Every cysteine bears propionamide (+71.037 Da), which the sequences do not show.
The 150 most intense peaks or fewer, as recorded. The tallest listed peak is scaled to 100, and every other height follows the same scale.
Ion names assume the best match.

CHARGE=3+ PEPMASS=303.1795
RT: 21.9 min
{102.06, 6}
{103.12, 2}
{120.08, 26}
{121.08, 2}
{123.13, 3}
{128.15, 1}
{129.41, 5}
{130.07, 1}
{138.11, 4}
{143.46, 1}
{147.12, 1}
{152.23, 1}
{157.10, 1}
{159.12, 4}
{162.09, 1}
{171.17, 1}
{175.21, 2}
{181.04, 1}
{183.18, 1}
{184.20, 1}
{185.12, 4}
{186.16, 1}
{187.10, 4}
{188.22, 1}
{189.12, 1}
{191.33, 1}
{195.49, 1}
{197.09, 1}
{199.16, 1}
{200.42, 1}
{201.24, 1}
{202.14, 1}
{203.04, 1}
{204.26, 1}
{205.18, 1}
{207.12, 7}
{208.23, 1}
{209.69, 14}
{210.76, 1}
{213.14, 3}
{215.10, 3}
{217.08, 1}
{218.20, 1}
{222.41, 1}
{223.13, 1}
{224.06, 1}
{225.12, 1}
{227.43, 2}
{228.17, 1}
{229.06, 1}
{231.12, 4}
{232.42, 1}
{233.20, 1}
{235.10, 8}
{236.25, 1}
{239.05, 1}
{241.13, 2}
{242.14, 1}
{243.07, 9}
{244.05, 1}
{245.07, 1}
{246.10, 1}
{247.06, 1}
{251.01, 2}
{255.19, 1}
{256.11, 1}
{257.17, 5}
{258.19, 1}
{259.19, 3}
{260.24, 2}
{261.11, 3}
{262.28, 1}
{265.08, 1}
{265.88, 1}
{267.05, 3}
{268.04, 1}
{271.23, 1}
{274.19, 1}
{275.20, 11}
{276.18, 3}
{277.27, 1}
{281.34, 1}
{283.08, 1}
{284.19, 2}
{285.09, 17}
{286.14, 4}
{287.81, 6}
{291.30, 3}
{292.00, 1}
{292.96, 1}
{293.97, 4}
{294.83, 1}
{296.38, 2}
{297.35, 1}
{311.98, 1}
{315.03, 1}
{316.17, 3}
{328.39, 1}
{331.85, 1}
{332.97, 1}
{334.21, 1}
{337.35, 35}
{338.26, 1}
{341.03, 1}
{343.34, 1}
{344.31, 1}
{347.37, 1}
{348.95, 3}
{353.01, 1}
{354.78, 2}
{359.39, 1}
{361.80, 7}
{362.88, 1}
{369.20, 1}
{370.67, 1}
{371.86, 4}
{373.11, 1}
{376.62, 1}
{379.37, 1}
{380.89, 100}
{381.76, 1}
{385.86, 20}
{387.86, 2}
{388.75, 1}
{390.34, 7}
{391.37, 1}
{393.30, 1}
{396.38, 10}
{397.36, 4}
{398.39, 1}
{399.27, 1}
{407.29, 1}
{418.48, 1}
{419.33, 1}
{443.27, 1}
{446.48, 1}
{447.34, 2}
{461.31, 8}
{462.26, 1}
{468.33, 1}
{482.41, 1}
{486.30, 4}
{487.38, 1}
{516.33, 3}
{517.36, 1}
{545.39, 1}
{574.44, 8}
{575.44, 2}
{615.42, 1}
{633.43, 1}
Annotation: 275.20 y2 +KK, 390.34 y3 +D, 461.31 y4 +A, 574.44 y5 +L, 287.81 y5^2+, 337.35 y6^2+ +V, 380.89 y7^2+ +S, 235.10 b2 +FS, 316.17 b3-H2O, 207.12 a2, 120.08 imm. F, 391.37 y3 13C, 462.26 y4 13C, 575.44 y5 13C
Candidate: FSVLADKK - 0.99
Chemical formula: C42H70N10O12; Calculated mass: 906.5175 Da; Precursor mass error: -0.9 ppm; Bond coverage: 6 of 7; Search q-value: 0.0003; Neutral mass: 906.517 Da; Residues whose order the peaks leave open: none

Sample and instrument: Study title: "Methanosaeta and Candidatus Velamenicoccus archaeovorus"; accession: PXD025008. Sample conditions: run type: fraction series; organism: Methanosaeta and Candidatus Velamenicoccus archaeovorus (enrichment culture); material: cells; medium: methanogenic medium with limonene as carbon source; fraction: gel slice 02. The digest was prepared with trypsin. The mass spectrometer used was LTQ Orbitrap Velos, with CID as the fragmentation method. Fragments were measured at unit resolution, so match them within 0.5 m/z.